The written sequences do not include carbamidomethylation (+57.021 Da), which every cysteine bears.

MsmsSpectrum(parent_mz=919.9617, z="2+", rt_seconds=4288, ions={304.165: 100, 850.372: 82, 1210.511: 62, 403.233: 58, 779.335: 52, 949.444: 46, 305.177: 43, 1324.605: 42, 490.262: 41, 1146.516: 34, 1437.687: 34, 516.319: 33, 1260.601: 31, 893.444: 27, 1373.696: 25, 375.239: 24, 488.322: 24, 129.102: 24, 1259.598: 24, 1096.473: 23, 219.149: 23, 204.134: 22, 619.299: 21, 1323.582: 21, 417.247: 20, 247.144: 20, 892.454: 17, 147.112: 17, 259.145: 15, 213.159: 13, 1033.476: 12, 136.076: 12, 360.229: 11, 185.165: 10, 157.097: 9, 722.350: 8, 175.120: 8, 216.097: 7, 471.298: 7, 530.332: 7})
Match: GVFVLLNM[Oxidation]VACEGQTGK [secure, 99%]
Mods: oxidation on M8 | Formula: C79H131N21O25S2 | Monoisotopic mass: 1837.9066 Da | Precursor mass error: +1.2 ppm | Bonds covered: 14 of 16 | Protein: UNC-45/Cro1/She4 central domain-containing protein (SMACR_08804, A0A8S8ZGG1) | Observed mass: 1837.909 Da | Order taken from the database: G1-V2, G13-Q14
Peak labels: a2 = 129.102 | y1 = 147.112 | b2 = 157.097 | internal VL-CO = 185.165 | y2 = 204.134 | internal VL = 213.159 | internal VF-CO = 219.149 | internal VF = 247.144 | b3 = 304.165 | y3 = 305.177 | internal FVL = 360.229 | a4 = 375.239 | b4 = 403.233 | a5 = 488.322 | y5 = 490.262 | b5 = 516.319 | y6 = 619.299 | y7 = 779.335 | y8 = 850.372 | y9 = 949.444 | y10 = 1096.473 | y11-CH4SO = 1146.516 | y11 = 1210.511 | y12-CH4SO = 1259.598 | y12-CH4SO isotope = 1260.601

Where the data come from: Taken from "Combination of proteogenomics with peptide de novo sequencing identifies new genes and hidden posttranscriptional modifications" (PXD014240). The sample comes from Sordaria macrospora. Sample conditions: strain: R19027 (wild type); genotype: wild type; genome: PRJNA391581; material: mycelium; time: 7 days; medium: BMM liquid medium; method: trypsin digestion, pH 8. Proteins were subjected to digestion with trypsin.